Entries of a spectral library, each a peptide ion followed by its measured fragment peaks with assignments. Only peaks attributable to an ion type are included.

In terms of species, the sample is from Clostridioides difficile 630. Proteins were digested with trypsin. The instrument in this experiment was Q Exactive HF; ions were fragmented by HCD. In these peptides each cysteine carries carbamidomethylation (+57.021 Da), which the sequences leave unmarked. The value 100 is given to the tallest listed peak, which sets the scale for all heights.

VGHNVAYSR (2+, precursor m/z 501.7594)
110.072	86	immonium H
129.103	21	a2
136.076	5	immonium Y
157.097	1	b2
158.093	3	y1-NH3
167.093	8	int. GH-CO
175.119	12	y1
186.124	1	int. NV-CO
195.088	26	int. GH
214.119	3	int. NV
224.115	2	int. HN-CO
245.125	6	y2-NH3
252.109	15	int. HN
262.150	5	y2
266.161	3	a3
276.146	8	b3-H2O
285.156	3	int. NVA
294.156	20	b3
309.131	6	int. GHN
351.177	3	int. HNV
380.205	3	a4
390.185	1	b4-H2O
391.174	3	b4-NH3
408.197	15	b4
415.203	5	y7-NH3 2+
423.715	44	y7 2+
425.215	10	y3
443.714	4	y8-NH3 2+
452.226	15	y8 2+
479.227	3	y4-NH3
492.753	4	precursor-H2O 2+
496.252	38	y4
507.268	4	b5
577.313	1	y5-H2O
578.303	3	b6
595.320	42	y5
691.354	1	y6-H2O
692.339	9	y6-NH3
709.363	100	y6
846.426	6	y7
903.446	7	y8
Match probability: 99%